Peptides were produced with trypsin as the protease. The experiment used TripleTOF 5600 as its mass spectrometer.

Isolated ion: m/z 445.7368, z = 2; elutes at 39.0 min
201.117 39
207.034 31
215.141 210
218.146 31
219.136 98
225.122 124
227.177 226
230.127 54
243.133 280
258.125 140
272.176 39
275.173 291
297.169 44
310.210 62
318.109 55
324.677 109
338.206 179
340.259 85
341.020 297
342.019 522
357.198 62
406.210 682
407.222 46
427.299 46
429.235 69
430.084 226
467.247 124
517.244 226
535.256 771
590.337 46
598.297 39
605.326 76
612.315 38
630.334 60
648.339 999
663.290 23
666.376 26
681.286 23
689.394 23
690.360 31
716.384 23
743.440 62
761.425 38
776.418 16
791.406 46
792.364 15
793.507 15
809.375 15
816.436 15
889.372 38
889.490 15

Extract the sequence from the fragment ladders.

Neutral precursor mass: 889.459 Da, from m/z 445.7368 at charge 2+.

y series (read from the C-terminus; start 19.018, water plus a proton):
y2 218.146: +199.128 = a gap consistent with A + K
y3 275.173: +57.027 = G
y4 406.210: +131.037 = M
y5 535.256: +129.046 = E
y6 648.339: +113.083 = L/I
y7 761.425: +113.086 = L/I
MH+ minus the last y ion: 129.04 = E

Reading, N- to C-terminus: ELLEMG(199.128 Da) (unresolved stretches are given as masses). L stands for leucine or isoleucine, which have the same mass.

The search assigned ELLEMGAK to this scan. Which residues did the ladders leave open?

AK accounts for the 199.128 gap (calc. 199.132).
Its calculated mass is 889.458 Da, and the precursor gives 889.459.

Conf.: confident
Explained peaks: 648.339 -> y6, 535.256 -> y5, 406.210 -> y4, 275.173 -> y3, 243.133 -> b2, 227.177 -> int LL, 517.244 -> y5-H2O, 215.141 -> a2, 338.206 -> b3-H2O, 225.122 -> b2-H2O, 467.247 -> b4-H2O, 324.677 -> y6^2+, 630.334 -> y6-H2O, 598.297 -> b5-H2O, 761.425 -> y7, 218.146 -> y2